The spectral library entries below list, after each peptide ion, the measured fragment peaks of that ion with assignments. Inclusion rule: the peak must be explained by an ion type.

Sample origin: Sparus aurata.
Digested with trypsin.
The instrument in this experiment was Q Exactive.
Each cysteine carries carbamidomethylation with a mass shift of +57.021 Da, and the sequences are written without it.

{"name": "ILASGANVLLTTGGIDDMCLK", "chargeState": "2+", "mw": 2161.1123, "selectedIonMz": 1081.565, "productMz": [199.181, 227.175, 298.213, 327.202, 420.227, 551.267, 609.336, 610.319, 666.296, 709.391, 726.411, 781.320, 839.496, 951.425, 1008.448, 1109.495, 1210.542, 1323.631, 1436.709, 1535.773, 1649.830], "ab": [200, 405, 129, 202, 262, 295, 203, 219, 334, 195, 559, 314, 125, 182, 427, 888, 999, 894, 999, 291, 260], "ann": ["a2", "b2", "b3", "int. NVL", "y3", "y4", "b7-H2O", "b7-NH3", "y5", "b8-NH3", "b8", "y6", "b9", "y8", "y9", "y10", "y11", "y12", "y13", "y14", "y15"]}
Confidence: secure